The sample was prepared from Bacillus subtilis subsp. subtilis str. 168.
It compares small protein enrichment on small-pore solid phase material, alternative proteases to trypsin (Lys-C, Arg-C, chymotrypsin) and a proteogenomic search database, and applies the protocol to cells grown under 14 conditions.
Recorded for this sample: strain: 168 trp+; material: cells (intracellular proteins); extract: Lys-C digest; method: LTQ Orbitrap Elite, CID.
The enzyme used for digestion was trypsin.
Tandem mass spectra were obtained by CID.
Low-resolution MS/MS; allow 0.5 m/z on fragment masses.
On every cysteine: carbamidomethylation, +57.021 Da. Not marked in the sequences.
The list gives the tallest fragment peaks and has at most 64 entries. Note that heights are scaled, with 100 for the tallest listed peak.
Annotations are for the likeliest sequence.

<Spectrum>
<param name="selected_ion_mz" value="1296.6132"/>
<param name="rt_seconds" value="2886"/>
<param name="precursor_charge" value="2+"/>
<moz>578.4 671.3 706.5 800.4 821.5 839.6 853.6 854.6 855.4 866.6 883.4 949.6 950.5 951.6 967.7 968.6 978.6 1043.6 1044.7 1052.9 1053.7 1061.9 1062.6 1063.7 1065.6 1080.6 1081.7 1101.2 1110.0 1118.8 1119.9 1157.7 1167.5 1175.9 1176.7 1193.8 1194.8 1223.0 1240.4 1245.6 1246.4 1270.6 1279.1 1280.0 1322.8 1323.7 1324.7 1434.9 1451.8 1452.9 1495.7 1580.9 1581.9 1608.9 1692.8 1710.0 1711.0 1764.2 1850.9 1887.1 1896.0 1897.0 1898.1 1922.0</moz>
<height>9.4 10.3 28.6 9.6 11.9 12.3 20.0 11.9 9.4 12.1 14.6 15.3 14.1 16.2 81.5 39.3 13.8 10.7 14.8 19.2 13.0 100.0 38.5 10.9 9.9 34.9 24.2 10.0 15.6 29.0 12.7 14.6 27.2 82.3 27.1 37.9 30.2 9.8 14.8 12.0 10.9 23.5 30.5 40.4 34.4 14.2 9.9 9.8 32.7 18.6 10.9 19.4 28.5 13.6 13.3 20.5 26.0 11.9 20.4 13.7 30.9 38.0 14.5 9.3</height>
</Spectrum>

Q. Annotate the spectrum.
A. {"706.5": "y6", "853.6": "y7", "967.7": "y8", "1080.6": "y9", "1193.8": "y10", "1322.8": "y11", "1451.8": "y12", "1580.9": "y13", "1710.0": "y14", "1896.0": "y16", "1061.9": "y18(2+)", "1118.8": "y19(2+)", "1240.4": "y21(2+)", "883.4": "b8", "1270.6": "b11", "1887.1": "b16", "949.6": "y8-18", "1434.9": "y12-17", "866.6": "b8-17", "1495.7": "b13-17", "1608.9": "b14-17", "1175.9": "y20(2+) or y10-18", "854.6": "y7 isotope", "968.6": "y8 isotope", "1081.7": "y9 isotope", "1194.8": "y10 isotope", "1323.7": "y11 isotope", "1452.9": "y12 isotope", "1711.0": "y14 isotope", "1897.0": "y16 isotope"}

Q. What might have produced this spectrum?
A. IENNPEGEEEEELINFGRQFAK, 99%